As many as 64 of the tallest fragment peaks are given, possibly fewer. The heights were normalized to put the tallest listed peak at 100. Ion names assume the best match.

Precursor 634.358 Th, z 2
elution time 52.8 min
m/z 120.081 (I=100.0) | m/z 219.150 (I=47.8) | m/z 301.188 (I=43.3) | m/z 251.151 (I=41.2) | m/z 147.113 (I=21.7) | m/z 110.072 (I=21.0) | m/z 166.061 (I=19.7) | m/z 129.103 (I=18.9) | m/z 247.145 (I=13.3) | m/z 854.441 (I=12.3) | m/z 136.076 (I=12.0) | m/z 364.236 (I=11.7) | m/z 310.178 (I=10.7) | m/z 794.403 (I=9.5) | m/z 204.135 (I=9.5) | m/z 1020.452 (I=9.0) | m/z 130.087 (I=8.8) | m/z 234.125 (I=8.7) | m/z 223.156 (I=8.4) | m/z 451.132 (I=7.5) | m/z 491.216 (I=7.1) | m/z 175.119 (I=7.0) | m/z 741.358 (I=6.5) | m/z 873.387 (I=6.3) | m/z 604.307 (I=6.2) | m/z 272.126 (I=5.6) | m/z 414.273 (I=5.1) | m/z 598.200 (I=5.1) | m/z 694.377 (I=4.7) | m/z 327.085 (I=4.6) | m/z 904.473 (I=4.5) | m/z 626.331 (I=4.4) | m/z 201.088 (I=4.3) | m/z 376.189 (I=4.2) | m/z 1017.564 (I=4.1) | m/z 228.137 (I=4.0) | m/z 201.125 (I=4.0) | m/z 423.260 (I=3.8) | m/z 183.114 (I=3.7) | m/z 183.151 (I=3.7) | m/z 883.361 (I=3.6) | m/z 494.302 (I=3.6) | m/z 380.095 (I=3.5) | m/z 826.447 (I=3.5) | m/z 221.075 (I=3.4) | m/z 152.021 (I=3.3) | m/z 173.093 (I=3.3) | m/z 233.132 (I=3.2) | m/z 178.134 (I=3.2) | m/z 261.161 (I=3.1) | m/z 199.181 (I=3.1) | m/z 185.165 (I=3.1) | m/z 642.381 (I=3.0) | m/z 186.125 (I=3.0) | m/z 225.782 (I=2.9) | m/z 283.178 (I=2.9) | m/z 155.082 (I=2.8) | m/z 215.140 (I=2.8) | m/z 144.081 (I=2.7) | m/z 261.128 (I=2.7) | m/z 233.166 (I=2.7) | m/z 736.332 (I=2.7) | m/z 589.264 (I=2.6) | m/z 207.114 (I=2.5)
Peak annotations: y1 147.113, y2 204.135, y3 301.188, y4 414.273, y6 642.381, y8 904.473, y9 1017.564, b2 251.151, b3 364.236, b5 626.331, b7 854.441, y1-H2O 129.103, y1-NH3 130.087, y2-H2O 186.125, y3-H2O 283.178, a2 223.156, a7 826.447, internal-PG 155.082, internal-LF-CO 233.166, internal-LF 261.161, internal-LFD 376.189, internal-FDID 491.216, imm. H 110.072, imm. F 120.081
First choice: IHLFDIDIPGK [very strong, 99%]
Theoretical neutral mass: 1266.6972 Da | Explained intensity: 57% | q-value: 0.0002 | Neutral mass: 1266.701 Da

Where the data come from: enzyme=trypsin. Precursor fragmentation: HCD.